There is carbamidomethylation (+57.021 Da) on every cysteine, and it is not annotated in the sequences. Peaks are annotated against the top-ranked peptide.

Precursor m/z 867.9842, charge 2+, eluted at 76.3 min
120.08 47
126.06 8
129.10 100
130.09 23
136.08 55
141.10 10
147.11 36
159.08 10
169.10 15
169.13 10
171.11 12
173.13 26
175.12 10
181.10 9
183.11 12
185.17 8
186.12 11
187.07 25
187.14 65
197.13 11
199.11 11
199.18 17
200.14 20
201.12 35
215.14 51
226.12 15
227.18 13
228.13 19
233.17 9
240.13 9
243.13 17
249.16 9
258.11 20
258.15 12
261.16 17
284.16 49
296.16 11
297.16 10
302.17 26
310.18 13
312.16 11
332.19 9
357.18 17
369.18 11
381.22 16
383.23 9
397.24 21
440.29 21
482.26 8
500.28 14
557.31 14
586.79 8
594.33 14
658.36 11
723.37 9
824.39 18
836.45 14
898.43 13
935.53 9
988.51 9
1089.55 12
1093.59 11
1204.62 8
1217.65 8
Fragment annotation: 147.11: y1, 310.18: y2, 381.22: y3, 594.33: y5, 723.37: y6, 836.45: y7, 935.53: y8, 1093.59: y10, 215.14: b2, 302.17: b3, 129.10: y1-H2O, 130.09: y1-NH3, 1204.62: y11-NH3, 197.13: b2-H2O, 284.16: b3-H2O, 397.24: b4-H2O, 187.14: a2, 240.13: internal SAV-H2O, 258.15: internal SAV, 357.18: internal LEN, 136.08: Imm-Y
Peptide: TISLVQSAVLENVAYK, almost certain, 99%
Cleavages seen: 10 of 15
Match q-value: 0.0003
From protein: Trk system potassium uptake protein TrkA (trkA, Q73RK1)
Precursor neutral mass: 1733.954 Da

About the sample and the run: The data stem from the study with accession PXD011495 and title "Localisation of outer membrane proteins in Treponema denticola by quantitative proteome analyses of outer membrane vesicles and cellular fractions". The sample under study is from Treponema denticola ATCC 35405. Conditions of this sample: strain: ATCC 35405. Proteolysis: trypsin. Fragmentation was carried out by HCD, with Q Exactive as the instrument.